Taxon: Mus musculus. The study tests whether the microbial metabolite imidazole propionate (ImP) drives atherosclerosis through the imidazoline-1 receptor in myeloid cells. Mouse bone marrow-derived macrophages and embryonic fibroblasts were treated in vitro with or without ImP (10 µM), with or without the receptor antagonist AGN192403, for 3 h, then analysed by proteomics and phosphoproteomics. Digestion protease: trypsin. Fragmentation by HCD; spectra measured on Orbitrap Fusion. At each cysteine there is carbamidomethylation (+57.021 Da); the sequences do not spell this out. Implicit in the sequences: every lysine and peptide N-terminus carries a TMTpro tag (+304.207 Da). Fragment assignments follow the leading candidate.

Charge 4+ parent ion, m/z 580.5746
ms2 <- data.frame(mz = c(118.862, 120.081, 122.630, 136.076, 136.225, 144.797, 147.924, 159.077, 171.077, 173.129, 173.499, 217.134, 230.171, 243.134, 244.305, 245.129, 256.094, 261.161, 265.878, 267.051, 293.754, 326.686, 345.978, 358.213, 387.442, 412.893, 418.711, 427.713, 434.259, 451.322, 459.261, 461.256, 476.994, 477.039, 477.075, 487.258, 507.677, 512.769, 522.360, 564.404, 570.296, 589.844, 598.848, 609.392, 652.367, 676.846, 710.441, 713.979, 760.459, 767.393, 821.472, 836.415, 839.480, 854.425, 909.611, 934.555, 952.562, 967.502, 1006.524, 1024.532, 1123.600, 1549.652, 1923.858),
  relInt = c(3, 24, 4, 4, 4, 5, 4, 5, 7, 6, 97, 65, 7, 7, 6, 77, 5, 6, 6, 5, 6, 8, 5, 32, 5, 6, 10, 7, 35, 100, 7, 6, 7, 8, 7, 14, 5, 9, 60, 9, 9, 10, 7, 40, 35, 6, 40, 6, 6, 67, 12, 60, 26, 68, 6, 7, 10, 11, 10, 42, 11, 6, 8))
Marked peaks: 451.322: y1 +K | 522.360: y2 +A | 609.392: y3 +S | 710.441: y4 +T | 839.480: y5 +E | 952.562: y6 +L | 598.848: y8++ +PF | 434.259: b1 +E | 652.367: b3 +FA | 767.393: b4 +D | 854.425: b5 +S | 967.502: b6 +L | 1024.532: b7 +G | 1123.600: b8 +V | 821.472: y5-H2O | 934.555: y6-H2O | 589.844: y8-H2O++ | 836.415: b5-H2O | 1006.524: b7-H2O | 159.077: SA internal | 217.134: PF-CO internal | 243.134: LE internal | 245.129: PF internal | 261.161: FL internal | 358.213: PFL internal | 487.258: PFLE internal | 120.081: imm F
Possible identities:
* EFADSLGVPFLETSAK [0.99]
Modifications: only the fixed ones
Molecular formula: C94[13C]14H169N19[15N]4O32
Theoretical neutral mass: 2318.2655 Da
Explained intensity: 74%
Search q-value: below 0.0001
Source protein: Ras-related protein Rab-1B (Rab1b, Q9D1G1)
Protein positions: 138-153
Observed mass: 2318.269 Da
Order taken from the database: F2-A3, P9-F10